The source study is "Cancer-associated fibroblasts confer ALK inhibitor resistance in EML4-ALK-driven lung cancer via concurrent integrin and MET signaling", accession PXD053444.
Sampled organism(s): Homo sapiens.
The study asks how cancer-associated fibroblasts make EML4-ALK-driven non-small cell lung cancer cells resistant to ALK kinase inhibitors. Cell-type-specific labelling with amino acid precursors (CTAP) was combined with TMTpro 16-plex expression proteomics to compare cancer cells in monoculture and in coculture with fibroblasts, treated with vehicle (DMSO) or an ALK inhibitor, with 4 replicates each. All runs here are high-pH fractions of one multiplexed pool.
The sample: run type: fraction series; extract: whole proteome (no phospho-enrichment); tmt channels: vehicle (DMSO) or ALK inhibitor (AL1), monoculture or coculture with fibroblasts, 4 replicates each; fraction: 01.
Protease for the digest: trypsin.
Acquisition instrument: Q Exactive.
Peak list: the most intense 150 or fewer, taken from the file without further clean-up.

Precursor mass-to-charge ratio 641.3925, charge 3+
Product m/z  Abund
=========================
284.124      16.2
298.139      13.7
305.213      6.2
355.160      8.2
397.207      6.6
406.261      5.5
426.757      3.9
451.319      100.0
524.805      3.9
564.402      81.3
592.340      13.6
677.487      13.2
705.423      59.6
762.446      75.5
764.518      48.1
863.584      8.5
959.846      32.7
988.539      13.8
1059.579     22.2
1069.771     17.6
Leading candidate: (+304.21)-TWLGPEAVSLLK(+304.21)
Match probability: 0.99
Mods: a TMTpro tag on the N-terminus and a TMTpro tag on K12; Theoretical neutral mass: 1921.1534 Da; Precursor error: +1.2 ppm; Share of listed intensity explained: 89%; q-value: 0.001; Protein: Motile sperm domain-containing protein 2 (MOSPD2, Q8NHP6); Location: 200-211; Precursor neutral mass: 1921.156 Da
Matched peaks: 284.124 internal-GPE, 298.139 internal-PEA, 305.213 whole tag, 355.160 internal-GPEA, 397.207 internal-LGPE, 406.261 b1, 451.319 y1, 564.402 y2, 592.340 b2, 677.487 y3, 705.423 b3, 762.446 b4, 764.518 y4, 863.584 y5, 988.539 b6, 1059.579 b7